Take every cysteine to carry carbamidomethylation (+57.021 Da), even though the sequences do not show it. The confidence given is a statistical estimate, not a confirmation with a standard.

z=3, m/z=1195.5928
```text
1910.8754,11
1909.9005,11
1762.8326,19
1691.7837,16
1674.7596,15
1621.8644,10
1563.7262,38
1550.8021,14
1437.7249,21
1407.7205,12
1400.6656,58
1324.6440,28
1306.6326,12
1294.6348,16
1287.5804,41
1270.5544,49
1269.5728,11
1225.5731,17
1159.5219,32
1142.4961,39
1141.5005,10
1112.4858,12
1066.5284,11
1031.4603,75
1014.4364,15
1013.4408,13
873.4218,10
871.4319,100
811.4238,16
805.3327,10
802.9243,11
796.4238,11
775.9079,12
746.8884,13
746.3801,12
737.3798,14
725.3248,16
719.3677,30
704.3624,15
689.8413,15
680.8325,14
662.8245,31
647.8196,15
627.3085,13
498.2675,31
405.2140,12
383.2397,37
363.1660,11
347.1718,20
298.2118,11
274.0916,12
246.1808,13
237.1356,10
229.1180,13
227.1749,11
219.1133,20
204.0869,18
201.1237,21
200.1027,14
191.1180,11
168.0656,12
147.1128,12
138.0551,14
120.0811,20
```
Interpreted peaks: 147.1128 is y1 +K, 246.1808 is y2 +V, 383.2397 is y3 +H, 498.2675 is y4 +D, 627.3085 is y5 +E, 871.4319 is y7 +PF, 1031.4603 is y8 +C, 1159.5219 is y9 +Q, 1287.5804 is y10 +Q, 1400.6656 is y11 +L, 1563.7262 is y12 +Y, 1691.7837 is y13 +Q, 1762.8326 is y14 +A, 1909.9005 is y15 +F, 229.1180 is b2 +DL, 805.3327 is b7, 689.8413 is b11^2, 746.3801 is b12^2 +L, 802.9243 is b13^2 +I, 1014.4364 is y8-17, 1141.5005 is y9-18, 1142.4961 is y9-17, 1269.5728 is y10-18, 1270.5544 is y10-17, 1674.7596 is y13-17, 680.8325 is b11-18^2, 737.3798 is b12-18^2, 201.1237 is a2, 191.1180 is AF-28 internal, 200.1027 is AQ internal, 219.1133 is AF internal, 227.1749 is LI internal, 237.1356 is HV internal, 298.2118 is LIA internal, 347.1718 is FAQ internal, 363.1660 is AQY internal, 405.2140 is QYL internal, 725.3248 is PFEDHV internal, 120.0811 is immonium F, 746.8884 is b12^2+i
Peptide candidates: {"DLGEENFK(+162.05)ALVLIAFAQYLQQCPFEDHVK": "90%"}
Modified residues: a hexose on K8 | Formula: C163H246N38O51S | Calculated mass: 3583.7545 Da | Precursor mass error: +0.6 ppm | Explained intensity: 71% | From protein: Albumin (ALB, P02768) | Organism: Homo sapiens

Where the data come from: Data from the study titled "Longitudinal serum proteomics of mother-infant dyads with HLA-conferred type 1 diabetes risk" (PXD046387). Material from Homo sapiens was analysed. Sample details: material: serum; clinical group: HLA-conferred type 1 diabetes risk; time: time of delivery. The protein sample was treated with trypsin for digestion. These are HCD spectra acquired on Q Exactive HF.